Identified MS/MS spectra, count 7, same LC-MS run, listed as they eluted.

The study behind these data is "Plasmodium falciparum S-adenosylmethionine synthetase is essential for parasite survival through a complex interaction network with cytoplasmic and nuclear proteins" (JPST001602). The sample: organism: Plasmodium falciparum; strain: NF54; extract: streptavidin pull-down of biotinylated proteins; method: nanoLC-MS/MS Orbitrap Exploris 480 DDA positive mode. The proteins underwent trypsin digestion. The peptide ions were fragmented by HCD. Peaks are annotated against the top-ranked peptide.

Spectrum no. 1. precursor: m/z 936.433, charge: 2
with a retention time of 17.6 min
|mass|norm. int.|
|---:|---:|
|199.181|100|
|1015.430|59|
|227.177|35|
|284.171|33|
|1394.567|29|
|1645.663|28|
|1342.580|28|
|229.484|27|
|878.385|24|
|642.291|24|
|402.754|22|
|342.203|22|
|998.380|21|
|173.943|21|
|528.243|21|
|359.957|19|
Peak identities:
m/z 284.17: y2 +HK
m/z 528.24: y4 +DE
m/z 642.29: y5 +N
m/z 1015.43: y8 +NQM
m/z 1342.58: y11 +NNV
m/z 227.18: b2 +II
m/z 342.20: b3 +D
m/z 199.18: a2
Interpretation: IIDTSNNVNQMNDEHK, probability 0.90
Modified residues: none | Intensity explained: 63%

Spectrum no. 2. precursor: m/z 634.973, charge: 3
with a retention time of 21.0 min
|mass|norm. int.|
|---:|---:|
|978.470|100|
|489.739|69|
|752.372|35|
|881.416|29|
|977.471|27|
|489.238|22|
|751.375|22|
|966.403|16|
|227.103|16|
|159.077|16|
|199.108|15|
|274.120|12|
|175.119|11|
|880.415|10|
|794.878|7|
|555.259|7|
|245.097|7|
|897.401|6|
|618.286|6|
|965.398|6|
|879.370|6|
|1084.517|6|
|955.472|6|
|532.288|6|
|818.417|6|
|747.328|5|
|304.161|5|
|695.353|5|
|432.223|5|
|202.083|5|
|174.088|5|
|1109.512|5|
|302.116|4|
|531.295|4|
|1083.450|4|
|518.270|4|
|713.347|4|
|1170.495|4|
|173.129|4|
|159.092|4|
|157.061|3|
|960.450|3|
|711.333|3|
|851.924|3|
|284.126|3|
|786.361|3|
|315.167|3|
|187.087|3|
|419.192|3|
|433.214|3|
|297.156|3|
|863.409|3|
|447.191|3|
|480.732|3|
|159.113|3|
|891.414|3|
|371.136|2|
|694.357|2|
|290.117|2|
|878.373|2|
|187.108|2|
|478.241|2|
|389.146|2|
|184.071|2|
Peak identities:
m/z 175.12: y1 +R
m/z 518.27: y4 +TQN
m/z 818.42: y7 +SNV
m/z 955.47: y8 +H
m/z 478.24: y8++
m/z 1084.52: y9 +E
m/z 713.35: y12++ +NNI
m/z 794.88: y13++ +Y
m/z 202.08: b2 +NS
m/z 315.17: b3 +L
m/z 786.36: y13-NH3++
m/z 184.07: b2-H2O
m/z 297.16: b3-H2O
m/z 174.09: a2
Interpretation: NSLYNNIEHSNVTQNR, probability 0.90
Modified residues: none | Intensity explained: 11%
Likely co-fragmented peptide: SAMPEGYVQER (2+, m/z 633.79): b2 159.08, b3 290.12, y2 304.16, y3 432.22, y5 694.36, y6 751.38, y7 880.42, y8 977.47

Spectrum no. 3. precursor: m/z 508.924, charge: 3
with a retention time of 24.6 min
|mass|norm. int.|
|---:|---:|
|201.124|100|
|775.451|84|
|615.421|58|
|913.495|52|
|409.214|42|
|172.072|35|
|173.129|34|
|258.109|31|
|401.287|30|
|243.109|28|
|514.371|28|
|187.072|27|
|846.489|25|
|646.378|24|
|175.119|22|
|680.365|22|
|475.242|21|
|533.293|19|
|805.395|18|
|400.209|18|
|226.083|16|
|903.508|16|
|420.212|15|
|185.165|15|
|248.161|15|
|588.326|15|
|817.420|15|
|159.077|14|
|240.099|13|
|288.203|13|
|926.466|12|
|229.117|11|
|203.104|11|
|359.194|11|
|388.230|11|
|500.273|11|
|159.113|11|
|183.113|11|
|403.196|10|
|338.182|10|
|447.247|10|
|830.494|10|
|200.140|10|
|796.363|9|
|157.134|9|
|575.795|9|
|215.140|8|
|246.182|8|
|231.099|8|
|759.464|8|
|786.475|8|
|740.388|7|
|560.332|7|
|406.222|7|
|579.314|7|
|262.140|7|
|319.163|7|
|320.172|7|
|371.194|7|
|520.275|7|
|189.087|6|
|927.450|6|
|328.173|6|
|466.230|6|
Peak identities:
m/z 246.18: y2 +VK
m/z 740.39: y6
m/z 406.22: y7++ +A
m/z 926.47: y8 +D
m/z 520.28: y9++ +I
m/z 229.12: b2 +DL
m/z 575.80: y10-NH3++
m/z 201.12: a2
Interpretation: DLEQIDAHDEIVK, probability 0.90
Modified residues: none | Intensity explained: 14%
Likely co-fragmented peptide: NGAC(cam)TIILR (2+, m/z 509.28): b2 172.07, y1 175.12, b3 243.11, y2 288.20, y3 401.29, y4 514.37, y5 615.42, y6 775.45, y7 846.49, y8 903.51

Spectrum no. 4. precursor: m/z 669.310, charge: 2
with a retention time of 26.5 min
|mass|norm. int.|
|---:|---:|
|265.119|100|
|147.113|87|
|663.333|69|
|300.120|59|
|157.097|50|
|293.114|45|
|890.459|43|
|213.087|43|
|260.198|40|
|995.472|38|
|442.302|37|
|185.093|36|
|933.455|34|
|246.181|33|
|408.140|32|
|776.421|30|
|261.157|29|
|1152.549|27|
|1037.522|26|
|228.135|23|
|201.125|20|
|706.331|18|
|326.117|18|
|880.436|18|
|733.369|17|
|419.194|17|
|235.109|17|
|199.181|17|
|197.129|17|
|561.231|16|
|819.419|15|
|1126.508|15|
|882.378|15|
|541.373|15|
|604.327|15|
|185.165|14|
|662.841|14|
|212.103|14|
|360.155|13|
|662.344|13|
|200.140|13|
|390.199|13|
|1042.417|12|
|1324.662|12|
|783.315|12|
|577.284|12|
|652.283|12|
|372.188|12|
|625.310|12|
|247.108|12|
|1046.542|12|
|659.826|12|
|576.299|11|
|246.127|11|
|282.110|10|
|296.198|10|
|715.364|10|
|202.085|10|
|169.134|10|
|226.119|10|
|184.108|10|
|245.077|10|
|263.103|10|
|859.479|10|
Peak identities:
m/z 147.11: y1 +K
m/z 261.16: y2 +N
m/z 390.20: y3 +E
m/z 604.33: y5 +TI
m/z 733.37: y6 +E
m/z 880.44: y7 +F
m/z 995.47: y8 +D
m/z 1126.51: y9 +M
m/z 212.10: b2 +NP
m/z 372.19: y3-H2O
m/z 715.36: y6-H2O
m/z 326.12: b3-NH3
m/z 184.11: a2
Interpretation: NPMDFETIENK, probability 0.99
Modified residues: none | Intensity explained: 20%
Likely co-fragmented peptide: SPDFNISSNDLK (2+, m/z 668.83): b2 185.09, y2 260.20, b3 300.12, b5 561.23, y5 576.30, y6 663.33, y7 776.42, y8 890.46, y9 1037.52, y10 1152.55

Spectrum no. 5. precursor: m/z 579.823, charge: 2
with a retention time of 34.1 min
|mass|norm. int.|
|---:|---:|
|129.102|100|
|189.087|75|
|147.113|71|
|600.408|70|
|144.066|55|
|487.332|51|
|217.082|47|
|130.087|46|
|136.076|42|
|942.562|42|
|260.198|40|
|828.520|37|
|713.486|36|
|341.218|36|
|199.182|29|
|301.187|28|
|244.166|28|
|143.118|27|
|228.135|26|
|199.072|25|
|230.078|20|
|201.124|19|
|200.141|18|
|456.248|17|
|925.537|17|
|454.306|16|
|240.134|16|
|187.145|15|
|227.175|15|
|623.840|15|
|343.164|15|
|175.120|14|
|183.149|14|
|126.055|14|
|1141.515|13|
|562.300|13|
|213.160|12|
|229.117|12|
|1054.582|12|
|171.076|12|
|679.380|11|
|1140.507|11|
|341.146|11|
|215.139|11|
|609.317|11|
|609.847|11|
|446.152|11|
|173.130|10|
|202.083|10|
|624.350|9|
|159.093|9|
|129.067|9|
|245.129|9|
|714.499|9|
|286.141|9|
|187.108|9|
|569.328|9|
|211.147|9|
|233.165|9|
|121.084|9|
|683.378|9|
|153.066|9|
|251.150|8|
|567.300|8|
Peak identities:
m/z 147.11: y1 +K
m/z 260.20: y2 +I
m/z 600.41: y5 +INI
m/z 713.49: y6 +L
m/z 828.52: y7 +D
m/z 942.56: y8 +N
m/z 217.08: b2 +DT
m/z 446.15: b4 +ND
m/z 129.10: y1-H2O
m/z 130.09: y1-NH3
m/z 925.54: y8-NH3
m/z 199.07: b2-H2O
m/z 189.09: a2
m/z 341.22: int LIN
m/z 343.16: int NDL
m/z 454.31: int LINI
m/z 456.25: int NDLI
Interpretation: DTNDLINIIK, probability 0.99
Modified residues: none | Intensity explained: 49%

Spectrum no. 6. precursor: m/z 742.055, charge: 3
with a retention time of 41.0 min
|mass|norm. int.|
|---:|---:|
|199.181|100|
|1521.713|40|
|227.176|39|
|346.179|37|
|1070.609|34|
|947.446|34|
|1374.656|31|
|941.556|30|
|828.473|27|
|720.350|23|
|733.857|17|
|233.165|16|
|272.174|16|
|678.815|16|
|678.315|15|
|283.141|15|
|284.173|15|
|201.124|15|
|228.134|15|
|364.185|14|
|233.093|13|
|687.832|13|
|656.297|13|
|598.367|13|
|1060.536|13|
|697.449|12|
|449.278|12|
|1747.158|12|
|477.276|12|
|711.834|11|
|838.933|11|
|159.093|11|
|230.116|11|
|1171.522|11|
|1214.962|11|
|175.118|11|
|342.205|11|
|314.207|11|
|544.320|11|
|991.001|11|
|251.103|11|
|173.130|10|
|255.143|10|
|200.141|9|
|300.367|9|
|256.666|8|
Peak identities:
m/z 284.17: y2 +HK
m/z 947.45: y7
m/z 1060.54: y8 +I
m/z 1374.66: y11 +GEQ
m/z 687.83: y11++
m/z 1521.71: y12 +F
m/z 227.18: b2 +II
m/z 477.28: b4 +YS
m/z 199.18: a2
m/z 449.28: a4
m/z 314.21: int SLI
Interpretation: IIYSLIFGEQINEC(cam)FLHK, probability 0.90
Modified residues: carbamidomethylation on C14 | Intensity explained: 38%

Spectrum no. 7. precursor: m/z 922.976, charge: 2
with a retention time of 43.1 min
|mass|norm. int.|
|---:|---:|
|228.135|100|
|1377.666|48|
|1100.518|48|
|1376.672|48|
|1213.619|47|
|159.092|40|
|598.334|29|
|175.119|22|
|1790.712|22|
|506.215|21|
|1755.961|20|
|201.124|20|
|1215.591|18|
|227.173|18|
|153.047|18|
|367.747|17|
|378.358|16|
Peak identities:
m/z 175.12: y1 +R
m/z 598.33: y4 +YIF
m/z 1100.52: y8
m/z 1213.62: y9 +L
m/z 1376.67: y10 +Y
m/z 228.14: b2 +LN
m/z 1377.67: y10 isotope
Interpretation: LNLQYLC(cam)INDYIFR, probability 0.90
Modified residues: carbamidomethylation on C7 | Intensity explained: 62%